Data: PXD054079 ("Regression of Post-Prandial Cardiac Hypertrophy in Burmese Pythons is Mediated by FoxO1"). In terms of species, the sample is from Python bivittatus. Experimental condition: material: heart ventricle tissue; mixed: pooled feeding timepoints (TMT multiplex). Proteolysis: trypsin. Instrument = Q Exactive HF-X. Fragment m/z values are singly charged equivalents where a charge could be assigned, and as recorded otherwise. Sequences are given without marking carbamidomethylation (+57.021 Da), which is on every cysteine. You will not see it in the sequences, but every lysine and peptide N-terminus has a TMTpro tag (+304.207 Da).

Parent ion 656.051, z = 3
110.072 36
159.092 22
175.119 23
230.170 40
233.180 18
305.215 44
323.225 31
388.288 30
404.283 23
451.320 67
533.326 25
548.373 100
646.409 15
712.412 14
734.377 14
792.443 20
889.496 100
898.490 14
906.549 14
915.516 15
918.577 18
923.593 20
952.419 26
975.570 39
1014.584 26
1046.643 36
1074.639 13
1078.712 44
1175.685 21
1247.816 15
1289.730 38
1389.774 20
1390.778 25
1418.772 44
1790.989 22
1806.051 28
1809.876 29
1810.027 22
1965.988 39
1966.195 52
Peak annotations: 159.092 -> W immonium; 305.215 -> intact tag; 451.320 -> y1+; 548.373 -> y2+; 975.570 -> b5+; 1046.643 -> a6+; 1074.639 -> b6+; 1175.685 -> b7+; 1289.730 -> b8+; 1390.778 -> a9+; 1418.772 -> b9+
Best match: RTWINVTNEPK, probability 99%
Modifications: only the fixed ones
Elemental formula: C76[13C]14H146N20[15N]4O24
Monoisotopic mass: 1965.1293 Da
Matched intensity: 36%
Cleavages seen: 6 of 10
Protein's organism: Python bivittatus